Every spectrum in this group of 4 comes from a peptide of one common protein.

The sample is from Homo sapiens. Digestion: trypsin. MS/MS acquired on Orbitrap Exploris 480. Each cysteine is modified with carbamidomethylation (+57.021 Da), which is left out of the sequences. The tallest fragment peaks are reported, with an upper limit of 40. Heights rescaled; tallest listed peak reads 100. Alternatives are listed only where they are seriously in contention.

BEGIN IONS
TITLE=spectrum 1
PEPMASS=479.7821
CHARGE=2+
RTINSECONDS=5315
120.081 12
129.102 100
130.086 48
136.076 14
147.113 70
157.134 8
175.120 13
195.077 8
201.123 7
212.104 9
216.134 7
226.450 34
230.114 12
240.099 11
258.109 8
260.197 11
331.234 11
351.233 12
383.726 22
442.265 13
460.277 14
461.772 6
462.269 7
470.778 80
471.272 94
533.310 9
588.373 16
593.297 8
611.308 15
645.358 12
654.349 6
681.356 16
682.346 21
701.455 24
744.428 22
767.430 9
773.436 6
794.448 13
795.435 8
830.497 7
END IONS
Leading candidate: QELKEAIK [firm, 99%]
Fragment matches: y1 (147.113), y2 (260.197), y3 (331.234), y4 (460.277), y5 (588.373), y6 (701.455), y6++ (351.233), y7 (830.497), b2 (258.109), y1-H2O (129.102), y1-NH3 (130.086), y4-H2O (442.265), b2-H2O (240.099), b5-NH3 (611.308), b6-H2O (681.356), b6-NH3 (682.346), b7-H2O (794.448), b7-NH3 (795.435), a2 (230.114), parent-H2O++ (470.778), parent-NH3++ (471.272)

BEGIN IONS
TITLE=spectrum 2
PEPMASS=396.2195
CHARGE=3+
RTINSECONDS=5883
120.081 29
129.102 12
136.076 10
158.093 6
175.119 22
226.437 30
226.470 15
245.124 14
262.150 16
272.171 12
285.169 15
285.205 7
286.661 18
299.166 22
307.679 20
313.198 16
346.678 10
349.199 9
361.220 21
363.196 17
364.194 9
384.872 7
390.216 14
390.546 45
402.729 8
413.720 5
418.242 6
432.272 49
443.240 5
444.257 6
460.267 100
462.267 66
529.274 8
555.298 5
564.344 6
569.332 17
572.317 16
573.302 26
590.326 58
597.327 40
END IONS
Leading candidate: RGVFHQTVSR [firm, 99%]
Fragment matches: y1 (175.119), y2 (262.150), y3 (361.220), y4 (462.267), y5 (590.326), y6++ (364.194), b3 (313.198), b4 (460.267), b5 (597.327), b5++ (299.166), b6++ (363.196), b7++ (413.720), y1-NH3 (158.093), y2-NH3 (245.124), y4-H2O (444.257), y5-H2O (572.317), y5-NH3 (573.302), y5-H2O++ (286.661), b4-NH3 (443.240), a3 (285.205), a4 (432.272), a5 (569.332), parent-H2O+++ (390.216), parent-NH3+++ (390.546), imm. F (120.081)

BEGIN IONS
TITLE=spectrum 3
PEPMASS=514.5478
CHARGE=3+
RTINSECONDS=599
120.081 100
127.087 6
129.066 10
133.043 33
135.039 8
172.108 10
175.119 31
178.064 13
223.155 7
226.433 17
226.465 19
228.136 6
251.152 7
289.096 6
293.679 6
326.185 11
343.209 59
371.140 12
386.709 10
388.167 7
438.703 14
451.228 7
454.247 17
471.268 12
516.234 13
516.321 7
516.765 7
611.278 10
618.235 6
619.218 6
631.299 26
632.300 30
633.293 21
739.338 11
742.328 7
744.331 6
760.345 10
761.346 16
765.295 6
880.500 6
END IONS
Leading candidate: QVCCSFECQPAR [firm, 99%]
Fragment matches: y1 (175.119), y3 (343.209), y3++ (172.108), y4 (471.268), y5 (631.299), y6 (760.345), b2 (228.136), b3 (388.167), y3-NH3 (326.185), y6-H2O (742.328), b3-NH3 (371.140), internal CQ (289.096), imm. F (120.081), imm. C(cam) (133.043)

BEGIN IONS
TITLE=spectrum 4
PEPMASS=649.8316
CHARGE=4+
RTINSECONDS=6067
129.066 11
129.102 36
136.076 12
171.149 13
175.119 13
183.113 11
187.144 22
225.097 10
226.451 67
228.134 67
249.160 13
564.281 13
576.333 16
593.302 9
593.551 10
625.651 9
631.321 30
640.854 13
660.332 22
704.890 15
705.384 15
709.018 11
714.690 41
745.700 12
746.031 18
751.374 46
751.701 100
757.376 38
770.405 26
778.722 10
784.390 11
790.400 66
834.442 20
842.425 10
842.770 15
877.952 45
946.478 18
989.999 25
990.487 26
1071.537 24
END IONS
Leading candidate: AGVVQYSHSQMQEHVSLRSPSIR [firm, 99%]
Fragment matches: y1 (175.119), y10++ (576.333), y11++ (640.854), y12++ (704.890), y13++ (770.405), y14++ (834.442), y15++ (877.952), y16++ (946.478), y16+++ (631.321), y17++ (989.999), y17+++ (660.332), y18++ (1071.537), y18+++ (714.690), y19+++ (757.376), y20+++ (790.400), b2 (129.066), b3 (228.134), b8 (842.425), b19+++ (709.018), internal SH (225.097), imm. Y (136.076)

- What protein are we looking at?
  Collagen alpha-1(VI) chain (COL6A1, P12109).

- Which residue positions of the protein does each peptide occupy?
  QVCCSFECQPAR (245-256), AGVVQYSHSQMQEHVSLRSPSIR (660-682), QELKEAIK (685-692), RGVFHQTVSR (1014-1023).

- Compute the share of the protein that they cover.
  5% coverage, from 53 of 1028 residues.